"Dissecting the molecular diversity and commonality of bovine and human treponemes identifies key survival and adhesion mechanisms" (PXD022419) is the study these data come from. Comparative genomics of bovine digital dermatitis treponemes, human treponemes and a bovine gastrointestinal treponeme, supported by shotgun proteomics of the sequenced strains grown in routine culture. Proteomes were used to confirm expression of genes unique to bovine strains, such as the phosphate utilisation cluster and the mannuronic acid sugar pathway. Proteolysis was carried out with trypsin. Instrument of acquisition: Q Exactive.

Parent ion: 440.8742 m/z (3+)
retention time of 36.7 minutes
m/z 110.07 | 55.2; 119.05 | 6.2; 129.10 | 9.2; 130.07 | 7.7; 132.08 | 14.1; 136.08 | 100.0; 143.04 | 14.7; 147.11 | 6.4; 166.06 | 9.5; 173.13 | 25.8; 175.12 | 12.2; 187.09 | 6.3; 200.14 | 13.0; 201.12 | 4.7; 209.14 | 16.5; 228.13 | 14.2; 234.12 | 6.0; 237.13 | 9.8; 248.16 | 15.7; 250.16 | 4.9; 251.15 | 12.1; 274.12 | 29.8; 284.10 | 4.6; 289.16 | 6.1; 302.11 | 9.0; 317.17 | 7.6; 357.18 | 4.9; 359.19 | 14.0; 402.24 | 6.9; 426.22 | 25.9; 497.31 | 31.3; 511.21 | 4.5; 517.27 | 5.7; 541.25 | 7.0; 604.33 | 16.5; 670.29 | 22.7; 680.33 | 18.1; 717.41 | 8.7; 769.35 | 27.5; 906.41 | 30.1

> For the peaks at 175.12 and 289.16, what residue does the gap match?
The gap is 114.04, which matches asparagine (N), residue mass 114.04.

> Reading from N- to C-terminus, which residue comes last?
R, that is, arginine.

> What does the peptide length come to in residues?
10 residues in total.

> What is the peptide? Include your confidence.
DWIHVEDHNR
Chance of being right: 99%

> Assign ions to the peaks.
mz,ion
110.07,imm. H
906.41,y7
274.12,a2
769.35,y6
426.22,y3
670.29,y5
175.12,y1
302.11,b2
541.25,y4
289.16,y2
284.10,b2-18

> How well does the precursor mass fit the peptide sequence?
From the calculated m/z, 440.8742, an error of +0.1 ppm follows.

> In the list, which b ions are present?
b2.